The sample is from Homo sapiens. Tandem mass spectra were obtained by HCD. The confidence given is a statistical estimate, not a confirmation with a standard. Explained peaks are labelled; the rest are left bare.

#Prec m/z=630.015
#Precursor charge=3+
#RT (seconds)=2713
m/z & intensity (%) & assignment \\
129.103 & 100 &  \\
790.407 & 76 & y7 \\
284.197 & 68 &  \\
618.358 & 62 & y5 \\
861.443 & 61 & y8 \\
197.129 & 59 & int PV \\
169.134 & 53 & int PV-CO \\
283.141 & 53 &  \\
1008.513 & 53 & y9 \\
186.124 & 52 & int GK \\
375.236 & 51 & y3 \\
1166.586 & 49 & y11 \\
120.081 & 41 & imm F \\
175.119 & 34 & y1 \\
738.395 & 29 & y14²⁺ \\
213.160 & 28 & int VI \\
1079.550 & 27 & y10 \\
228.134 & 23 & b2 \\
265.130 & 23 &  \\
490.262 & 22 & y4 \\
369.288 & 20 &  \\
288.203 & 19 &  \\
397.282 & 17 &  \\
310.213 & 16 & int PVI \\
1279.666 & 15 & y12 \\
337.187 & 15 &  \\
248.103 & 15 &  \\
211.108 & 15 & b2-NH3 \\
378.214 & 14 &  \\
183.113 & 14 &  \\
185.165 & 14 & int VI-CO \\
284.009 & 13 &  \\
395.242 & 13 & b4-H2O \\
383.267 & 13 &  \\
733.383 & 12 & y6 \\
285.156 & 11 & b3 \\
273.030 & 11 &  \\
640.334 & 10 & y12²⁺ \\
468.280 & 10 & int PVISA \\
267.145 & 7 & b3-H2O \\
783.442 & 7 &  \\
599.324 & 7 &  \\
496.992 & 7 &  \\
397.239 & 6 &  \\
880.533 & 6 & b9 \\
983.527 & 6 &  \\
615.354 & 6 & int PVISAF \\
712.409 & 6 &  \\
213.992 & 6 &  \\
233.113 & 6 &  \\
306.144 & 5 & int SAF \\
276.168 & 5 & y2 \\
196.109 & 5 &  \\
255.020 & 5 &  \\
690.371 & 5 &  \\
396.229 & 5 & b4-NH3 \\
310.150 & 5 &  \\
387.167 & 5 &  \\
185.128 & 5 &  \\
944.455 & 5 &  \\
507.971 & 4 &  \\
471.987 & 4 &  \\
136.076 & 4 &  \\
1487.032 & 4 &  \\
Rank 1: LNGKPVISAFAGDKDVTR (99%)
Molecular formula: C83H138N24O26 | Matched intensity: 64% | Measured neutral mass: 1887.023 Da | Residues the ladder does not order: L1-N2, P5-V6